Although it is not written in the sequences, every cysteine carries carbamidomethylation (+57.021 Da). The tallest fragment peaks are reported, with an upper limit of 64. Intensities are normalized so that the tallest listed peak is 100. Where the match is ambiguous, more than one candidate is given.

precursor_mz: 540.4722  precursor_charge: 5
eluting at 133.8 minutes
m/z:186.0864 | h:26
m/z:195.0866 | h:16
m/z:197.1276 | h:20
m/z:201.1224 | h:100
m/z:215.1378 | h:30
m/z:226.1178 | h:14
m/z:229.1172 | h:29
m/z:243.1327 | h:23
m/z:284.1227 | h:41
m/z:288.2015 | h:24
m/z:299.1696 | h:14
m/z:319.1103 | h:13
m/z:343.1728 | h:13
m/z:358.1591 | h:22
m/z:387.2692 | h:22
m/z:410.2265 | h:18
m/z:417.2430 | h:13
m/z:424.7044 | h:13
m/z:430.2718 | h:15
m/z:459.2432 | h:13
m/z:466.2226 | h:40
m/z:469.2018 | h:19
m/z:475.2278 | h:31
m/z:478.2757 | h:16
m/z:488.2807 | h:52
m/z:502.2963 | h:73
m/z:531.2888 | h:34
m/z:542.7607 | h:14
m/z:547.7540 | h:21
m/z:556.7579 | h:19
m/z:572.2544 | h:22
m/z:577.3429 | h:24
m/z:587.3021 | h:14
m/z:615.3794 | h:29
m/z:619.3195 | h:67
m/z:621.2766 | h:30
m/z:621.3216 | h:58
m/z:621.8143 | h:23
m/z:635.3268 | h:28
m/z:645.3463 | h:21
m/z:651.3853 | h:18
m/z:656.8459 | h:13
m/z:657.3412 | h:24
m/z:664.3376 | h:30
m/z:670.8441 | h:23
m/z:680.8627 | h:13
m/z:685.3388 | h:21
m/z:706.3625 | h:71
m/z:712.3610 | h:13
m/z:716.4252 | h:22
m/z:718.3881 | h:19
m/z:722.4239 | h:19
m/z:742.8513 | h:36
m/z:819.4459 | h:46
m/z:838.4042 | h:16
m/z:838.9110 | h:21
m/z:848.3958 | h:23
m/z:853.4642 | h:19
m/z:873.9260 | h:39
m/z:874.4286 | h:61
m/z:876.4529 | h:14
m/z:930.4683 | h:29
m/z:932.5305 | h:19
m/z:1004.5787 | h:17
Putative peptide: YRDHLYTYEPADIEILASNMRK (high)
Error: +0.9 ppm
Bond coverage: 13 of 21
Stretches of unproven order: Y1-H4, D12-I13, S18-K22
Interpreted peaks: 229.1172 (b5+++); 284.1227 (int. PAD); 343.1728 (b5++); 358.1591 (int. DIE); 410.2265 (y7++); 424.7044 (b6++); 466.2226 (b7-H2O++); 475.2278 (b7++); 531.2888 (y9++); 547.7540 (b8-H2O++); 556.7579 (b8++); 572.2544 (b4); 621.2766 (b9++); 635.3268 (y5); 645.3463 (y11++); 657.3412 (a5); 680.8627 (y12++); 685.3388 (b5); 706.3625 (y6); 819.4459 (y7); 848.3958 (b6); 932.5305 (y8)

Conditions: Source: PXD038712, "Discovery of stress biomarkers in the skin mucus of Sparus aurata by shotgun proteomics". Origin (species): Sparus aurata. Recorded for this sample: material: skin mucus; treatment: hypoxia. Proteolysis: trypsin. The data come from Q Exactive.